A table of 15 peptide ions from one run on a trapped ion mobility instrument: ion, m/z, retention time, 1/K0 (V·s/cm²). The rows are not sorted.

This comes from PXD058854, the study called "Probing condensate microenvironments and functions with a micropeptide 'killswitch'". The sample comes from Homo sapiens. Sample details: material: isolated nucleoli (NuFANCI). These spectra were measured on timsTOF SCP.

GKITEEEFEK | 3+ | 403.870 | 16.8 min | 0.738
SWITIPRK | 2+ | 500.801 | 29.5 min | 0.838
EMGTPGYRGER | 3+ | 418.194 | 13.3 min | 0.777
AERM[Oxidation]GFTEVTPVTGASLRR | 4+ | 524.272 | 27.5 min | 0.837
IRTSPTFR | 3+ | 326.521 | 15.2 min | 0.665
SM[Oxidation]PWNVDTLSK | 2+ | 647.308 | 31.7 min | 0.917
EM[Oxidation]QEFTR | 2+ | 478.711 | 12.7 min | 0.814
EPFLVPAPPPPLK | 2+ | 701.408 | 45.8 min | 0.991
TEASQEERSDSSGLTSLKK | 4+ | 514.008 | 15.5 min | 0.813
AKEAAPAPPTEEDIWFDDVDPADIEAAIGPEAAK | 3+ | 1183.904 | 55.7 min | 1.174
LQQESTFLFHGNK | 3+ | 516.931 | 29.3 min | 0.819
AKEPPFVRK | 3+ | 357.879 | 13.2 min | 0.681
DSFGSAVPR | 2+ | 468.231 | 21.4 min | 0.789
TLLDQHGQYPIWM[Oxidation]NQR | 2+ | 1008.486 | 35.9 min | 1.183
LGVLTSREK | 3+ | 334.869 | 16.4 min | 0.674